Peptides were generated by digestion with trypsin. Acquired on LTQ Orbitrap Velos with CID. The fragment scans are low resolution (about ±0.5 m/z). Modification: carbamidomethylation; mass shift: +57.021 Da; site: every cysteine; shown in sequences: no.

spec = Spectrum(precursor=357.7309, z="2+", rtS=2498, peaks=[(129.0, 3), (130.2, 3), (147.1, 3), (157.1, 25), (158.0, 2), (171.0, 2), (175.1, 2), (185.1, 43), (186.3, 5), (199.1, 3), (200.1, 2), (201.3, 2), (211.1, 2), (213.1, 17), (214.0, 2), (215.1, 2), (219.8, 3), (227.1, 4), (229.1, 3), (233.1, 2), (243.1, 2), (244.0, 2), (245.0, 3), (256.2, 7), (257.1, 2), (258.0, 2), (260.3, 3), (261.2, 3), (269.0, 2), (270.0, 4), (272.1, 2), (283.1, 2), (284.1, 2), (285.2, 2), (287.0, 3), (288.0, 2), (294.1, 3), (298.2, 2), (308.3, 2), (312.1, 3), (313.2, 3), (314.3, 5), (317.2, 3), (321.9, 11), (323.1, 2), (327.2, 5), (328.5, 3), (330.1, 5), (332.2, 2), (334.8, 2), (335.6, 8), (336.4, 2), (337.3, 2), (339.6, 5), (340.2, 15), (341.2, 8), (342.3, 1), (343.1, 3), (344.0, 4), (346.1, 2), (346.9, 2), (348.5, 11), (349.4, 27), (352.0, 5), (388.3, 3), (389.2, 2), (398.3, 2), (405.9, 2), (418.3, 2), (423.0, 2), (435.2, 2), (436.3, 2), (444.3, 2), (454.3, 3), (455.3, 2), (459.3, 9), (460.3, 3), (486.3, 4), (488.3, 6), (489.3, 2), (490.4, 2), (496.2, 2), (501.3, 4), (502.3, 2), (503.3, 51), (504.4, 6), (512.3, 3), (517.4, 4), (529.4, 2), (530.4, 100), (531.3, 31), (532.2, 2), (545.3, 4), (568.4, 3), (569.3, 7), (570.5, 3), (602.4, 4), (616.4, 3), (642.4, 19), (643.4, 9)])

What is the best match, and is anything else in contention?
ALAAAGLK
Certainty: very strong, 99%

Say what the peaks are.
- y1, 147.1
- y2, 260.3
- y3, 317.2
- y4, 388.3
- y5, 459.3
- y6, 530.4
- y7, 643.4
- b2, 185.1
- b3, 256.2
- b4, 327.2
- b7, 568.4
- a2, 157.1
- precursor-H2O++, 348.5
- y5 isotope, 460.3
- y6 isotope, 531.3

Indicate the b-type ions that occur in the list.
b2, b3, b4 and b7.

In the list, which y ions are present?
y1, y2, y3, y4, y5, y6 and y7.

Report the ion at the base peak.
That peak, m/z 530.4, is y6: the last 6 residues (AAAGLK), charge 1+.